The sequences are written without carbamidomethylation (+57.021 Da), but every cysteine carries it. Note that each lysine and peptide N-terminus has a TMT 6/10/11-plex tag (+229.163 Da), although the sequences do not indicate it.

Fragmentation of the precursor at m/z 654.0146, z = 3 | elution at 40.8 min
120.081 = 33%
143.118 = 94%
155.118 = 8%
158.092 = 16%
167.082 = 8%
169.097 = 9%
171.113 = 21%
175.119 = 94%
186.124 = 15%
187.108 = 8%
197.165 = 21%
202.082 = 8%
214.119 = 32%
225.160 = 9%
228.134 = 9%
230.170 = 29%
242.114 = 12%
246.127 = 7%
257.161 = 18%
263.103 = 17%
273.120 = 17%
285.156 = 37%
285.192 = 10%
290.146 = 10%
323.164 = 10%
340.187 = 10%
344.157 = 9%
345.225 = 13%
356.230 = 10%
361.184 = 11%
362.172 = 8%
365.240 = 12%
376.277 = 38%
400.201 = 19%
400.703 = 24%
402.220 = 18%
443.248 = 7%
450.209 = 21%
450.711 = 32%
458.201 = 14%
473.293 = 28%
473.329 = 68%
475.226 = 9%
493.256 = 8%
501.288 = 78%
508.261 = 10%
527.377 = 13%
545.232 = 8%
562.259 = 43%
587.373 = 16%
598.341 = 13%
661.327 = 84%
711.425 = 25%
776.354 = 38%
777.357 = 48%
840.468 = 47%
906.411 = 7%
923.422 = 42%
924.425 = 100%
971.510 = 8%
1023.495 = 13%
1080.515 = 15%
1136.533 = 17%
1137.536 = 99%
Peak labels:
376.277 y1
473.329 y2
587.373 y3
402.220 b2
501.288 b3
598.341 b4
711.425 b5
840.468 b6
971.510 b7
473.293 a3
340.187 int(PLE)
230.170 intact tag
ID: DGVPLEMECINPK
Confidence: 0.99
Chemical formula: C79[13C]8H144N18[15N]2O26S2
Cleavages seen: 9 of 12
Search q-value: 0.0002
Precursor neutral mass: 1959.022 Da
Order not shown by the fragments: D1-G2, E8-I10

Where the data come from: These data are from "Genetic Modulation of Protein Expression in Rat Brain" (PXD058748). The sample was obtained from Rattus norvegicus. Recorded for this sample: material: whole brain. Digestion protease: trypsin. Mass spectrometer Orbitrap Fusion, fragmentation HCD.